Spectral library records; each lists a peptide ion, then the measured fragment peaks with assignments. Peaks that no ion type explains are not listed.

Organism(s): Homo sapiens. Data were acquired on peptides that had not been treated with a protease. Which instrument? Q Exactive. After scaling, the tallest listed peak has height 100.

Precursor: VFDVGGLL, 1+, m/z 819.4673
120.0790	6 [imm. F]
214.1181	4 [internal VGG]
219.1493	6 [a2]
228.1341	10 [internal GGL]
245.1865	3 [y2]
247.1444	14 [b2]
272.1228	3 [internal DVG]
302.2082	2 [y3]
327.2029	24 [internal VGGL]
329.1457	9 [internal DVGG]
334.1758	2 [a3]
341.2197	2 [y4-H2O]
359.2288	3 [y4]
362.1708	100 [b3]
419.1926	13 [internal FDVG]
433.2446	25 [a4]
458.2963	9 [y5]
461.2395	14 [b4]
518.2609	11 [b5]
547.2849	12 [a6]
555.3150	2 [y6-H2O]
557.2750	4 [b6-H2O]
573.3295	6 [y6]
575.2820	27 [b6]
660.3723	30 [a7]
670.3562	9 [b7-H2O]
688.3668	36 [b7]
720.3964	3 [y7]
801.4503	6 [parent-H2O]
Posterior probability: 99%

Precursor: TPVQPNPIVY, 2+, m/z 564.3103
136.0756	23 [imm. Y]
171.1130	2 [a2]
182.0812	31 [y1]
183.1494	9 [internal PI-CO]
199.1081	2 [b2]
211.1443	2 [internal PI]
212.1027	4 [internal PN]
281.1498	8 [y2]
309.1563	2 [internal PNP]
325.1882	3 [internal PVQ]
422.2399	4 [internal PVQP]
426.2350	12 [b4]
505.2745	1 [b5-H2O]
523.2877	2 [b5]
536.2830	2 [internal PVQPN]
620.3068	2 [b6-NH3]
637.3309	100 [b6]
734.3779	7 [b7]
819.4775	13 [a8]
829.4537	2 [b8-H2O]
830.4401	4 [y7]
847.4680	12 [b8]
Posterior probability: 99%